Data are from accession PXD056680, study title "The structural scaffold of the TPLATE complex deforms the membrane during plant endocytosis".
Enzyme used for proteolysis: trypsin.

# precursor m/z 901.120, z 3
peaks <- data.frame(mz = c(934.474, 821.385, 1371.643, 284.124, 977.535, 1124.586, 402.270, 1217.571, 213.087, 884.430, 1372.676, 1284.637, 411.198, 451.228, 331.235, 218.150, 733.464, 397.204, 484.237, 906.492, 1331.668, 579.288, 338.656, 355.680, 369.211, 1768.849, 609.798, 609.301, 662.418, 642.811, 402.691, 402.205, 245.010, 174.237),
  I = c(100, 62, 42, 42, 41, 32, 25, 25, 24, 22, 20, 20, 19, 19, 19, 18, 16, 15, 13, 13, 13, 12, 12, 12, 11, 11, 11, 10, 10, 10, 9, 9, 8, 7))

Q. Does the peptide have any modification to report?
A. Yes, the peptide carries carbamidomethylation on C14.

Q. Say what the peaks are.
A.
218.150,y2
331.235,y3
402.270,y4
662.418,y6
733.464,y7
977.535,y9
1124.586,y10
1284.637,y11
642.811,y11²⁺
1371.643,y12
884.430,y16²⁺
451.228,b4
579.288,b5
821.385,b7
411.198,b7²⁺
934.474,b8
1217.571,b11
609.301,b11²⁺
338.656,b6-NH3²⁺
402.691,b7-NH3²⁺
213.087,int(PD)
284.124,int(PDA)
484.237,int(PDALS)
609.798,b11²⁺ iso1

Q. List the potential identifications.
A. AHLEQNQLPDALSC[+57.0215]FDEAFLALAK 99%

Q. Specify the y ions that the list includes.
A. y2, y3, y4, y6, y7, y9, y10, y11, y12 and y16.

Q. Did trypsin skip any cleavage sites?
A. Zero.

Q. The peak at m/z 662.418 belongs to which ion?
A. That peak, m/z 662.418, is y6: the last 6 residues (FLALAK), charge 1+.

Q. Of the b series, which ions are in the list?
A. b4, b5, b7, b8 and b11.